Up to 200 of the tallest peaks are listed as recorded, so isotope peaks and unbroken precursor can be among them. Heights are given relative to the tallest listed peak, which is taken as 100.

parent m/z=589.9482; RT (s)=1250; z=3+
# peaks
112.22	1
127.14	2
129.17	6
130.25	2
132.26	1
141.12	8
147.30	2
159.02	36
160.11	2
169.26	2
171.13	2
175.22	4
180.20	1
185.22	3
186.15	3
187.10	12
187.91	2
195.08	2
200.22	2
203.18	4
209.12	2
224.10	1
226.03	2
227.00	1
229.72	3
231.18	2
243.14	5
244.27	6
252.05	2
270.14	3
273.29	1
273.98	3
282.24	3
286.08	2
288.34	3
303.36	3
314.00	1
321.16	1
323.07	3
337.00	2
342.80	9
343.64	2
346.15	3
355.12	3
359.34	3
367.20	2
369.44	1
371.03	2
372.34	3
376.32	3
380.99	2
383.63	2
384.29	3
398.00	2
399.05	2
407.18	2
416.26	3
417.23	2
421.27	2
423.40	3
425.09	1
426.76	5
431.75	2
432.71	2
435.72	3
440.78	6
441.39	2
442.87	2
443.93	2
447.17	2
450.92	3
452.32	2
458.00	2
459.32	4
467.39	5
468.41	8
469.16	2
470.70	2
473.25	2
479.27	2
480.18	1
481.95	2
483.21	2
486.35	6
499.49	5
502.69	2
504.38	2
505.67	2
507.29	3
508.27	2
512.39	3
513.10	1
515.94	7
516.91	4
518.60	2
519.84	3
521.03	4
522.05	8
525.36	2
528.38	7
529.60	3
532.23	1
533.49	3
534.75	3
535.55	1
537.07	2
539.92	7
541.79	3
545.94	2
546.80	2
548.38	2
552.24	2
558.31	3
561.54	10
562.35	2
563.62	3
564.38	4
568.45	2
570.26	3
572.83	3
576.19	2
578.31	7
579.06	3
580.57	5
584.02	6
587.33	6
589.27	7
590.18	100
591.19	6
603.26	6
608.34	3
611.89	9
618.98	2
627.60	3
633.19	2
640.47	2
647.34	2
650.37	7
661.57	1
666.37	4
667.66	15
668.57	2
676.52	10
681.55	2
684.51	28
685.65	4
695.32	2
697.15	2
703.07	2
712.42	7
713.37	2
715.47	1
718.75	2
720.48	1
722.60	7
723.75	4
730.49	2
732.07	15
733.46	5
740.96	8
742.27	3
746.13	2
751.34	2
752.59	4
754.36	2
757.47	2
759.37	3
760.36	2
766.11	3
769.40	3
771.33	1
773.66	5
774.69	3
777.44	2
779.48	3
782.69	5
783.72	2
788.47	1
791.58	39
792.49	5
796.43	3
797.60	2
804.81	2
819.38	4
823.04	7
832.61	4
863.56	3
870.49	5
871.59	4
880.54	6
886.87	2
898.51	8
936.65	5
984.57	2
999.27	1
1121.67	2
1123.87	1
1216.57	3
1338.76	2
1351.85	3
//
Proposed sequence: DATEETHNWPTNKPK
Match confidence: 0.99
Formula: C76H114N22O27
Error: +0.2 ppm
Matched intensity: 31%
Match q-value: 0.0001
Stretches of unproven order: D1-A2, P14-K15
Peak annotations:
- y1-H2O, 129.17
- W immonium, 159.02
- b2, 187.10
- y2, 244.27
- b3, 288.34
- y6++, 342.80
- y3, 372.34
- b8-H2O++, 440.78
- y4-H2O, 468.41
- y4, 486.35
- y9++, 561.54
- precursor-H2O+++, 584.02
- y5, 587.33
- y10++, 611.89
- b6, 647.34
- y11-H2O++, 667.66
- y11++, 676.52
- y6, 684.51
- y6 isotope, 685.65
- y12-H2O++, 732.07
- y12++, 740.96
- y13++, 791.58
- y7, 870.49
- b8, 898.51
- y8, 984.57
- y9, 1121.67
- y11, 1351.85

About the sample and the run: Biological source: Methylorubrum extorquens PA1. The sample: strain: PA1; material: bacterial cells; setting: in planta (Arabidopsis thaliana phyllosphere). Digestion protease: trypsin. Fragmentation was carried out by HCD, with Orbitrap Fusion as the instrument. The fragment scans are low resolution (about ±0.5 m/z).